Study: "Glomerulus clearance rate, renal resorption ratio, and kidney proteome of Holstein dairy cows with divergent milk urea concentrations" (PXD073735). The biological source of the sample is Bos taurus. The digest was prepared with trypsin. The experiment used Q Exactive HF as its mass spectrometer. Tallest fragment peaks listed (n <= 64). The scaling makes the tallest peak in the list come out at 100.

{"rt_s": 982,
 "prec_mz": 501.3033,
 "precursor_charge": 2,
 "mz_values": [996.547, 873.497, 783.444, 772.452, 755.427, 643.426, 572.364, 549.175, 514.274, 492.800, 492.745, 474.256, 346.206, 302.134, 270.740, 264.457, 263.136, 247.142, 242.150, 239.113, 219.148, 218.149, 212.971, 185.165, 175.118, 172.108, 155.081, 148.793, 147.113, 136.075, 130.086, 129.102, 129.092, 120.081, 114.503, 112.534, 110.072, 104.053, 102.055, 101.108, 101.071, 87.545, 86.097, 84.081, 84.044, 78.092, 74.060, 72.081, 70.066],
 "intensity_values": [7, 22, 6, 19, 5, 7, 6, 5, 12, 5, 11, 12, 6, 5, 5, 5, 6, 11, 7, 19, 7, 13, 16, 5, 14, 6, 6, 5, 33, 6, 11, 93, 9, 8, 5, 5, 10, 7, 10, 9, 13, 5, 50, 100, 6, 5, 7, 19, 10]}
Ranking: {"KTEALLQAK": "99%"}
Modified residues: none
Elemental formula: C44H80N12O14
Calculated monoisotopic mass: 1000.5917 Da
Bond coverage: 5 of 8
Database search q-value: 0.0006
Protein: Golgin A4 (GOLGA4, A0A3Q1N365)
Position in protein: 1271-1279
Precursor neutral mass: 1000.592 Da
Stretches of unproven order: E3-L6
Ions assigned: imm. T = 74.06 | imm. E-H2O = 84.04 | imm. K-NH3 = 84.08 | imm. L/I = 86.10 | imm. Q = 101.07 | a1 = 101.11 | imm. E = 102.06 | y1-H2O = 129.10 | y1-NH3 = 130.09 | y1 = 147.11 | y2 = 218.15 | TEA internal = 302.13 | y3 = 346.21 | y7-NH3 = 755.43 | y7 = 772.45 | y8 = 873.50